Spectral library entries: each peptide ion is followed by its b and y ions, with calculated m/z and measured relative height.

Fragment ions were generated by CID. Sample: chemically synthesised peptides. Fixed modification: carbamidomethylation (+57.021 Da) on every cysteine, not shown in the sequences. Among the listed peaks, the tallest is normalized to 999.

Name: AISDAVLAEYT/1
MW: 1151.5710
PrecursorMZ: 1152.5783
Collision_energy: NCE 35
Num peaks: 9
557.293 50 b6
596.293 20 y5
670.377 90 b7
695.361 20 y6
741.414 140 b8
870.457 450 b9
881.425 10 y8
968.457 10 y9
1033.520 999 b10

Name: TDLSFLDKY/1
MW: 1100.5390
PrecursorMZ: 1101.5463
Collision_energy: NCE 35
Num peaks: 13
310.176 20 y2
330.166 80 b3
417.198 50 b4
425.203 100 y3
538.287 170 y4
564.266 160 b5
677.350 250 b6
685.356 190 y5
772.388 170 y6
792.377 400 b7
885.472 999 y7
920.472 270 b8
1000.499 20 y8

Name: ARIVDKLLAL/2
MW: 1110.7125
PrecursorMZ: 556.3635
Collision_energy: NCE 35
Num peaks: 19
203.139 48 y2
228.146 97 b2
316.223 48 y3
341.230 81 b3
342.214 64 b6^2
386.252 16 y7^2
398.756 145 b7^2
429.307 64 y4
440.298 354 b4
442.794 242 y8^2
455.298 419 b8^2
490.816 999 b9^2
672.429 64 y6
683.420 193 b6
771.497 97 y7
796.504 161 b7
884.582 387 y8
909.588 113 b8
980.625 97 b9

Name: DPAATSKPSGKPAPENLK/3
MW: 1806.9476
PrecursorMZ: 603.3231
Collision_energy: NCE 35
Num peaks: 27
213.087 77 b2
284.124 333 b3
355.161 256 b4
374.240 103 y3
384.698 256 b8^2
428.214 103 b9^2
456.209 154 b5
456.725 51 b10^2
503.282 103 y4
520.790 256 y10^2
543.241 51 b6
569.317 205 y11^2
633.364 103 y12^2
653.344 51 b14^2
671.336 128 b7
676.880 307 y13^2
717.865 77 b15^2
727.404 999 y14^2
762.923 871 y15^2
768.389 948 b8
774.886 77 b16^2
798.441 410 y16^2
831.428 179 b17^2
855.421 26 b9
912.442 26 b10
1040.537 128 b11
1137.626 51 y11

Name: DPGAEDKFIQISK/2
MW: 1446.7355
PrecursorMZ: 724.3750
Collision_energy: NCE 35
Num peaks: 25
234.145 60 y2
270.108 20 b3
341.146 30 b4
347.229 60 y3
470.188 50 b5
475.287 90 y4
551.264 30 b10^2
585.215 50 b6
588.372 70 y5
589.824 50 y10^2
607.806 10 b11^2
618.335 180 y11^2
666.862 999 y12^2
713.310 10 b7
735.440 120 y6
860.378 30 b8
863.535 220 y7
973.463 90 b9
978.562 150 y8
1101.521 80 b10
1107.604 110 y9
1178.642 50 y10
1214.605 110 b11
1235.663 30 y11
1301.637 50 b12

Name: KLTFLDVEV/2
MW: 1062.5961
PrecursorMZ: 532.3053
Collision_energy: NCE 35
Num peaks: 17
242.186 50 b2
247.129 180 y2
302.197 10 b5^2
343.234 80 b3
346.197 60 y3
359.710 20 b6^2
409.245 100 b7^2
461.224 350 y4
473.766 999 b8^2
490.302 130 b4
574.308 90 y5
603.386 569 b5
718.413 120 b6
721.377 150 y6
817.482 659 b7
822.424 50 y7
946.524 699 b8

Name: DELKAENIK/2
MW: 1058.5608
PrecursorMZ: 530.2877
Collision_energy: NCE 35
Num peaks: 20
243.632 10 b4^2
245.077 400 b2
260.197 30 y2
343.671 30 b6^2
351.711 90 y6^2
358.161 90 b3
374.240 100 y3
400.693 30 b7^2
408.253 999 y7^2
457.235 30 b8^2
472.774 290 y8^2
486.256 30 b4
503.282 140 y4
557.293 60 b5
574.320 669 y5
686.336 60 b6
702.414 549 y6
800.378 50 b7
815.499 220 y7
913.463 80 b8